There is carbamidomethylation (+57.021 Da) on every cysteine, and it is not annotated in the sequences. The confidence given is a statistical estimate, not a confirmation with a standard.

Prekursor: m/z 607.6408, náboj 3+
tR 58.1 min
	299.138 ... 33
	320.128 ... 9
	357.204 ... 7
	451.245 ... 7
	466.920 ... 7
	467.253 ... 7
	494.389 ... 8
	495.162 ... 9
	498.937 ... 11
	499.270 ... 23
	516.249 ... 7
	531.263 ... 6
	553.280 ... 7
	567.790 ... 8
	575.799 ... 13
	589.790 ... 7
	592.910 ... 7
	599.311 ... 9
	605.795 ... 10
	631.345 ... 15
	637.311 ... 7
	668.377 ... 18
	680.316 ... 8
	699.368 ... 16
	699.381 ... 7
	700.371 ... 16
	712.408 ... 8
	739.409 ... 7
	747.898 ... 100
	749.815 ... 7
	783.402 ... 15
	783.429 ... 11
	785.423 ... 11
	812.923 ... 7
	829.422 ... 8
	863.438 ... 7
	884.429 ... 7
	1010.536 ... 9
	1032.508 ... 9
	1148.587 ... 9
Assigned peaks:
  668.38 y6
  783.40 y7
  1010.54 y9
  699.37 y12++
  747.90 y13++
  498.94 y13+++
  829.42 y14++
  605.80 b10++
  299.14 a2
Sequence: YYPHLHNLDGFFVAK - 99%
PTMs: none
Precursor error: -2.2 ppm
Explained intensity: 44%
Bond coverage: 7 of 14
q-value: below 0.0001
Order not shown by the fragments: H4-H6, N7-L8, F11-K15

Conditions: Organism of origin: Adineta vaga. Sample conditions: material: whole animal soluble protein extract. Digestion of the proteins employed trypsin. The mass spectrometer used for acquisition was timsTOF Pro.